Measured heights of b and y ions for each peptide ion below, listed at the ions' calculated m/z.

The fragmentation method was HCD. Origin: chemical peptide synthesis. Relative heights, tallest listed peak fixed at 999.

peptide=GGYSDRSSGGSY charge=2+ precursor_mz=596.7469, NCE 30
(1078.444, 20) "y10"
(1011.413, 639) "b11"
(924.381, 639) "b10"
(915.380, 230) "y9"
(867.359, 350) "b9"
(828.348, 539) "y8"
(810.338, 310) "b8"
(723.306, 130) "b7"
(713.321, 110) "y7"
(636.274, 100) "b6"
(557.220, 20) "y6"
(506.210, 90) "b11²⁺"
(480.173, 20) "b5"
(470.188, 30) "y5"
(462.694, 60) "b10²⁺"
(434.183, 20) "b9²⁺"
(405.672, 10) "b8²⁺"
(383.156, 40) "y4"
(365.146, 150) "b4"
(326.135, 60) "y3"
(278.114, 20) "b3"
(269.113, 539) "y2"
(182.081, 999) "y1"
(115.050, 30) "b2"

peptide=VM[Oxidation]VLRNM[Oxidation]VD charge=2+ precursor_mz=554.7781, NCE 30
(1009.481, 120) "y8"
(876.443, 180) "b7"
(862.445, 999) "y7"
(763.377, 440) "y6"
(729.408, 130) "b6"
(650.293, 190) "y5"
(615.365, 90) "b5"
(505.244, 100) "y8²⁺"
(488.259, 110) "b8²⁺"
(438.725, 829) "b7²⁺"
(365.207, 100) "b6²⁺"
(346.180, 220) "b3"
(247.111, 659) "b2"
(233.113, 130) "y2"
(134.045, 150) "y1"

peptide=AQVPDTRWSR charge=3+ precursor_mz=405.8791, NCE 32
(572.797, 20) "y9²⁺"
(508.767, 300) "y8²⁺"
(459.233, 400) "y7²⁺"
(448.230, 90) "y3"
(410.707, 50) "y6²⁺"
(353.193, 999) "y5²⁺"
(299.171, 20) "b3"
(200.103, 290) "b2"
(175.119, 160) "y1"

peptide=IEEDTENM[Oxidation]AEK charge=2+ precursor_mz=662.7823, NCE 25
(1211.473, 230) "y10"
(1178.452, 30) "b10"
(1082.431, 999) "y9"
(978.372, 20) "b8"
(953.388, 330) "y8"
(838.361, 210) "y7"
(737.313, 150) "y6"
(717.294, 20) "b6"
(608.271, 160) "y5"
(606.240, 90) "y10²⁺"
(588.251, 30) "b5"
(541.719, 80) "y9²⁺"
(494.228, 50) "y4"
(487.203, 80) "b4"
(419.684, 20) "y7²⁺"
(372.177, 140) "b3"
(347.193, 60) "y3"
(276.155, 40) "y2"
(243.134, 939) "b2"
(147.113, 90) "y1"

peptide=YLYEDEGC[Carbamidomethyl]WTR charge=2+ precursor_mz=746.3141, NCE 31
(1328.558, 70) "y10"
(1216.462, 360) "b9"
(1215.474, 999) "y9"
(1052.410, 589) "y8"
(923.368, 549) "y7"
(808.341, 380) "y6"
(679.298, 330) "y5"
(622.277, 50) "y4"
(462.246, 80) "y3"
(277.155, 470) "b2"
(276.167, 70) "y2"
(175.119, 160) "y1"

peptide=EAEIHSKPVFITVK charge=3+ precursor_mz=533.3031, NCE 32
(1018.630, 210) "y9"
(931.598, 97) "y8"
(803.503, 870) "y7"
(795.400, 48) "b7"
(734.930, 193) "y13²⁺"
(726.398, 32) "b13²⁺"
(706.450, 290) "y6"
(699.411, 338) "y12²⁺"
(667.305, 32) "b6"
(634.890, 226) "y11²⁺"
(607.381, 999) "y5"
(580.273, 64) "b5"
(578.348, 886) "y10²⁺"
(509.818, 97) "y9²⁺"
(460.313, 306) "y4"
(402.255, 709) "y7²⁺"
(347.229, 483) "y3"
(330.130, 97) "b3"
(304.194, 32) "y5²⁺"
(246.181, 274) "y2"
(201.087, 177) "b2"
(147.113, 660) "y1"

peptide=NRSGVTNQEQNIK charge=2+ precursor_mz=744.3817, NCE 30
(1341.651, 480) "b12"
(1228.567, 859) "b11"
(1217.612, 270) "y11"
(1130.580, 50) "y10"
(1114.524, 619) "b10"
(986.465, 999) "b9"
(974.490, 250) "y8"
(873.442, 220) "y7"
(857.422, 430) "b8"
(759.400, 70) "y6"
(729.364, 370) "b7"
(687.360, 50) "y12²⁺"
(671.329, 739) "b12²⁺"
(631.341, 150) "y5"
(614.787, 859) "b11²⁺"
(557.765, 380) "b10²⁺"
(514.273, 589) "b5"
(493.736, 260) "b9²⁺"
(429.215, 70) "b8²⁺"
(374.240, 400) "y3"
(358.183, 60) "b3"
(271.151, 270) "b2"
(260.197, 400) "y2"
(147.113, 559) "y1"

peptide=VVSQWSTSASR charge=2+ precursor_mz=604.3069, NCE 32
(1108.538, 60) "y10"
(1009.470, 999) "y9"
(922.438, 140) "y8"
(794.379, 819) "y7"
(608.300, 609) "y6"
(600.314, 30) "b5"
(521.268, 170) "y5"
(505.239, 20) "y9²⁺"
(461.723, 20) "y8²⁺"
(420.220, 90) "y4"
(414.235, 40) "b4"
(397.693, 20) "y7²⁺"
(333.188, 40) "y3"
(286.176, 50) "b3"
(262.151, 40) "y2"
(199.144, 380) "b2"
(175.119, 40) "y1"

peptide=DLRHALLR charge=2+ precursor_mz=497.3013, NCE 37
(819.484, 70) "b7"
(765.484, 10) "y6"
(706.399, 130) "b6"
(609.383, 310) "y5"
(593.315, 90) "b5"
(522.278, 20) "b4"
(472.324, 160) "y4"
(439.788, 999) "y7²⁺"
(401.287, 40) "y3"
(385.219, 70) "b3"
(383.246, 90) "y6²⁺"
(353.703, 40) "b6²⁺"
(305.195, 140) "y5²⁺"
(297.161, 50) "b5²⁺"
(288.203, 40) "y2"
(229.118, 30) "b2"
(175.119, 360) "y1"

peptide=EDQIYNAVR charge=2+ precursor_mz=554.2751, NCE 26
(978.500, 10) "y8"
(863.473, 80) "y7"
(735.415, 330) "y6"
(622.331, 999) "y5"
(486.219, 40) "b4"
(459.267, 310) "y4"
(432.240, 30) "y7²⁺"
(373.135, 200) "b3"
(345.224, 100) "y3"
(311.669, 20) "y5²⁺"
(274.187, 60) "y2"
(245.077, 30) "b2"
(175.119, 80) "y1"